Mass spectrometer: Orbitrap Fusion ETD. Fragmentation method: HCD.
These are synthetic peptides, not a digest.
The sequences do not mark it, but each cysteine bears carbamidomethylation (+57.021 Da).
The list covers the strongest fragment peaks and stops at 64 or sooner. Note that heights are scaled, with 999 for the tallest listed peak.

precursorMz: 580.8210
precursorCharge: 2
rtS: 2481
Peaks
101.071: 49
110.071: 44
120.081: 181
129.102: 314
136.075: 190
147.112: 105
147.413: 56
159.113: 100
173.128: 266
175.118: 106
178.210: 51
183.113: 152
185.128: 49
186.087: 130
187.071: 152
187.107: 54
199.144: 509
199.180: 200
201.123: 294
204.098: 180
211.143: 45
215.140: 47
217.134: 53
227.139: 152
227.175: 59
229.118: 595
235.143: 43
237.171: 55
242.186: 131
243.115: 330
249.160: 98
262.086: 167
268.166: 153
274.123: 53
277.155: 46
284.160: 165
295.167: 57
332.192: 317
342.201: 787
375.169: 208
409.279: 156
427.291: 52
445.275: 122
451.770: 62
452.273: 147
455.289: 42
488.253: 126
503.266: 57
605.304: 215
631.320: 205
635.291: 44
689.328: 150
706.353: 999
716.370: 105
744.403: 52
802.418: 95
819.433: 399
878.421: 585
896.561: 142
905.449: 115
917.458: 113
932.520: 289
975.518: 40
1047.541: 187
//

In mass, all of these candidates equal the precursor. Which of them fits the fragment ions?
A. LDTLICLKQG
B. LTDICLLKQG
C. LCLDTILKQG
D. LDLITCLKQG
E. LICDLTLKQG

D.

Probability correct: 0.99
Explained peaks:
101.071: immonium Q
186.087: y2-H2O
187.071: y2-NH3
199.180: internal LI-CO
201.123: a2
204.098: y2
215.140: internal IT
227.175: internal LI
229.118: b2
242.186: internal LK
262.086: internal TC
274.123: internal CL
332.192: y3
342.201: b3
375.169: internal ITC
427.291: a4
445.275: y4
455.289: b4
488.253: internal LITC
503.266: internal TCLK
605.304: y5
689.328: y6-NH3
706.353: y6
716.370: b6
802.418: y7-NH3
819.433: y7
932.520: y8
1047.541: y9